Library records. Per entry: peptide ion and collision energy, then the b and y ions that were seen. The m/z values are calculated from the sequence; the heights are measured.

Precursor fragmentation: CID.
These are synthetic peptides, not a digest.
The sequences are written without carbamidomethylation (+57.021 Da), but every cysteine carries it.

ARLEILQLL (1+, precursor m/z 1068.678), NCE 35
341.230	59	b3
470.272	676	b4
583.356	206	b5
696.440	353	b6
824.499	999	b7
937.583	999	b8
997.640	59	y8

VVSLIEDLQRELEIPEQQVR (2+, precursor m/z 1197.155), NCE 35
512.344	50	b5
530.305	180	y4
641.387	30	b6
659.347	20	y5
698.881	50	y11++
756.414	480	b7
762.910	40	y12++
819.459	999	b14++
867.985	50	b15++
869.498	480	b8
876.966	320	y14++
941.487	40	y15++
996.536	20	b17++
997.556	70	b9
998.527	130	y8
1054.571	80	y17++
1060.565	60	b18++
1098.087	30	y18++
1110.099	40	b19++
1111.611	260	y9
1147.621	50	y19++
1153.658	110	b10
1240.653	130	y10
1282.700	110	b11
1395.784	60	b12
1396.754	40	y11
1524.827	480	b13
1637.911	380	b14
1752.924	10	y14
1864.006	160	b16
1992.065	10	b17

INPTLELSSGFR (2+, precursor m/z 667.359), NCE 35
228.134	70	b2
322.187	10	y2
379.209	50	y3
426.235	10	b4
466.241	80	y4
539.319	40	b5
553.796	999	y10++
610.817	40	y11++
781.445	60	b7
795.400	160	y7
868.477	40	b8
908.484	60	y8
955.509	20	b9
1009.531	20	y9
1106.584	490	y10
1159.599	10	b11

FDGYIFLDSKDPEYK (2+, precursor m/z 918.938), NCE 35
310.176	180	y2
320.124	20	b3
439.219	30	y3
483.187	40	b4
536.271	879	y4
596.271	60	b5
621.306	30	y10++
651.298	90	y5
677.848	50	y11++
743.340	50	b6
759.380	30	y12++
764.354	130	b13++
779.393	50	y6
787.891	500	y13++
845.885	50	b14++
856.424	40	b7
866.425	250	y7
971.451	80	b8
981.452	220	y8
1058.483	20	b9
1094.536	170	y9
1186.578	60	b10
1241.605	360	y10
1301.605	999	b11
1354.689	90	y11
1527.700	150	b13
1690.764	30	b14

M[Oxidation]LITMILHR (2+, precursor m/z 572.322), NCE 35
175.119	125	y1
261.127	375	b2
269.677	18	y4++
312.178	214	y2
374.211	446	b3
385.721	54	y6++
425.262	321	y3
442.263	285	y7++
475.258	178	b4
485.267	89	b8++
498.805	125	y8++
538.346	178	y4
606.299	71	b5
669.386	143	y5
719.383	107	b6
770.434	963	y6
832.467	71	b7
883.518	999	y7
969.526	178	b8
996.602	107	y8

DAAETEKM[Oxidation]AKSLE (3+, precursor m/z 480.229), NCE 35
148.060	40	y1
187.071	150	b2
258.108	40	b3
261.145	30	y2
348.177	30	y3
373.172	50	b7++
387.151	40	b4
411.723	30	y7++
446.689	20	b8++
526.768	210	y9++
547.309	40	y5
589.772	30	b11++
591.290	240	y10++
626.808	999	y11++
646.314	150	b12++
662.327	20	y12++
694.344	20	y6
745.336	10	b7

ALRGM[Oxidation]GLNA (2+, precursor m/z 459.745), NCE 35
185.128	34	b2
199.629	45	b4++
204.098	225	y2
341.230	79	b3
358.200	112	b7++
367.684	22	y7++
374.203	168	y4
398.251	101	b4
415.221	999	b8++
424.226	135	y8++
545.286	112	b5
578.260	67	y6
602.308	34	b6
715.392	662	b7
734.361	79	y7
829.435	22	b8